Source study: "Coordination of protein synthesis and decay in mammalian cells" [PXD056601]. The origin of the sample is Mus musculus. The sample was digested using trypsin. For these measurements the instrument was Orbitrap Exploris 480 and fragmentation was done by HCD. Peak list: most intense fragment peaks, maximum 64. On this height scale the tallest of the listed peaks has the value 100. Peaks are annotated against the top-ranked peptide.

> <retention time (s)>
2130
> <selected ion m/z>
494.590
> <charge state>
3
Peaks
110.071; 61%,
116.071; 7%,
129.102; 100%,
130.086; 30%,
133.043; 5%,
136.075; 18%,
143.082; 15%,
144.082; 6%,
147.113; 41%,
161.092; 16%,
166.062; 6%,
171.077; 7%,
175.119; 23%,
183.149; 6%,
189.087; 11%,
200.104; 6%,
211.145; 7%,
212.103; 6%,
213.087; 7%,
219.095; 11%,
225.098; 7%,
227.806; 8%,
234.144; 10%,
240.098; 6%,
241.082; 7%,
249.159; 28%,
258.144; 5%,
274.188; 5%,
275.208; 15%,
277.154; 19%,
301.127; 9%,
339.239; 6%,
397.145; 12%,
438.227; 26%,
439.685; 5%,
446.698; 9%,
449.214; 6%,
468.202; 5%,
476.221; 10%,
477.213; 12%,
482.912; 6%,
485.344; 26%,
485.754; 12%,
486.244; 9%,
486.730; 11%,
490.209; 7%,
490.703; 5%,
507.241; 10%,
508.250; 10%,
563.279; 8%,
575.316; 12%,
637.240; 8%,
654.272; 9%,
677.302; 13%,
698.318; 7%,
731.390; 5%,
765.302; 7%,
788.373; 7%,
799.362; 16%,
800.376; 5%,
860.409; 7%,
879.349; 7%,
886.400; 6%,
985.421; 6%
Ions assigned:
- 110.071: imm H
- 129.102: y_1-H2O
- 130.086: y_1-NH3
- 133.043: imm C(cam)
- 147.113: y_1
- 240.098: b_2-H2O
- 241.082: b_2-NH3
- 275.208: y_2
- 339.239: int. PLK
- 439.685: b_7-H2O^2
- 476.221: b_4-H2O
- 477.213: b_4-NH3
- 485.344: y_4
- 485.754: y_8-H2O^2
- 486.244: y_8-NH3^2
- 490.209: b_8-H2O^2
- 490.703: b_8-NH3^2
- 637.240: b_5-NH3
- 654.272: b_5
- 765.302: b_6-NH3
- 879.349: b_7-NH3
Proposed peptide: QEVHC[+57.0215]QNTPLKK (probable, 90%)
Matched intensity: 48%
Protein match: Anillin (Anln, Q8K298)
Position in protein: 460-471
Species: Mus musculus